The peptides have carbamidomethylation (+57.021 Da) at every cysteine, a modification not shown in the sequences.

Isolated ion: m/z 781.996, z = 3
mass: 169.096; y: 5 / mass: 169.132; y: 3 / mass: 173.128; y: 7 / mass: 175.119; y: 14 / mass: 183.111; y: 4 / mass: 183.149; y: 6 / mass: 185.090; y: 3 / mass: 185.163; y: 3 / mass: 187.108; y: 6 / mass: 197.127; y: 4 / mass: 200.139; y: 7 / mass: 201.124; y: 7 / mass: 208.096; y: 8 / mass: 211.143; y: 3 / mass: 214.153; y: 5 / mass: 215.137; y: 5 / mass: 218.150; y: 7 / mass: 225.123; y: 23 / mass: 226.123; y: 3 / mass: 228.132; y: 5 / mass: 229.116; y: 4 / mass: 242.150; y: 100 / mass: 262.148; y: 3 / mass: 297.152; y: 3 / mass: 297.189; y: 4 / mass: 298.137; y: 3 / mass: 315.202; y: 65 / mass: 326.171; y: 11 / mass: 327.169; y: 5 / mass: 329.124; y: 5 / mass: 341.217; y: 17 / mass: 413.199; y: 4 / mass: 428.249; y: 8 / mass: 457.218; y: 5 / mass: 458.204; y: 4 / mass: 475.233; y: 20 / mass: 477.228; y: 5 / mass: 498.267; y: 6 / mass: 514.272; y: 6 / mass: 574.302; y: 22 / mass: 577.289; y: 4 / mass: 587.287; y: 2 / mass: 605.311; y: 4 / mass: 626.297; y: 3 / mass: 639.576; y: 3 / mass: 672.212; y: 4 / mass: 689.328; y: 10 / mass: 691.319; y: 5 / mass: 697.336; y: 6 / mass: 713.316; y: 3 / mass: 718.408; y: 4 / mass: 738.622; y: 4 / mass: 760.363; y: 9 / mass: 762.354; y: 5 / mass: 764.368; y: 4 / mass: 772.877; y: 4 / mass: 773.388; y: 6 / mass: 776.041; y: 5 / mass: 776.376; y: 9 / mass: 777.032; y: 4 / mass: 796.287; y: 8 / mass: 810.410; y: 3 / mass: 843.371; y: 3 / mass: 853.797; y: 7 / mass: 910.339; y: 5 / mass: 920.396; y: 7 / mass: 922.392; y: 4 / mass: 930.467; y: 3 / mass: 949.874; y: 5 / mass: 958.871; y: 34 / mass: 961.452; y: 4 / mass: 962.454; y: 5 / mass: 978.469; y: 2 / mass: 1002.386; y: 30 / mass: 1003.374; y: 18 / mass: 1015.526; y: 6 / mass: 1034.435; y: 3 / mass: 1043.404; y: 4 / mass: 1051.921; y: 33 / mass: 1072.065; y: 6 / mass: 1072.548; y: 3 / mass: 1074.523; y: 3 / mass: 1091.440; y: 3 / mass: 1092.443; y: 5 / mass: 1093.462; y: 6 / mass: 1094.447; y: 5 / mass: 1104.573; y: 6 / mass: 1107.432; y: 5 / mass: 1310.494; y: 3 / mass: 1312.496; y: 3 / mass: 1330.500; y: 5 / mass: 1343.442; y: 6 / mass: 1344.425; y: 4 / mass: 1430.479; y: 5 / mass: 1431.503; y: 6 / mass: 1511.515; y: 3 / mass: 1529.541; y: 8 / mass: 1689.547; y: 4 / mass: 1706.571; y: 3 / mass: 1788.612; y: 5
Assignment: none found
Precursor neutral mass: 2342.966 Da

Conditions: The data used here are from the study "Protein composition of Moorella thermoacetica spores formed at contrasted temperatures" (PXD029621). Source species: Moorella thermoacetica ATCC 39073. The study asks how sporulation temperature affects the structure and protein composition of Moorella thermoacetica spores. Spores were produced at the optimal (55 °C) or low-limit (45 °C) temperature, and total spore protein extracts were compared by label-free shotgun proteomics on three biological replicates per temperature. The sample: strain: ATCC 39073; material: spores; treatment: sporulation at 55 °C; medium: meat liver agar; extract: total spore protein extract. Digestion of the proteins employed trypsin. The instrument in this experiment was Exactive Plus; ions were fragmented by HCD.